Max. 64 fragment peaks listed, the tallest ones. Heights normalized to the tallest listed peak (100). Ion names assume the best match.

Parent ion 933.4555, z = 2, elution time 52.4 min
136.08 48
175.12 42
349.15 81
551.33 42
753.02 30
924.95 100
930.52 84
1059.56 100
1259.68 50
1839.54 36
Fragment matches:
prec-NH3(2+) 924.95
y8 1059.56
y7 930.52
b3 349.15
y10 1259.68
Y immonium 136.08
y4 551.33
y1 175.12
Best hit: NAYEESLEHLETFKR
Match confidence: 90%
PTMs: none
Calculated monoisotopic mass: 1864.8955 Da
Error: +0.5 ppm
Matched intensity: 89%

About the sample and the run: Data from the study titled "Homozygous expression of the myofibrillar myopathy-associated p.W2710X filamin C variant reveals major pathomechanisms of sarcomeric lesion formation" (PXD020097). Organism: Mus musculus. The peptides come from proteins digested with trypsin. Spectra from Q Exactive.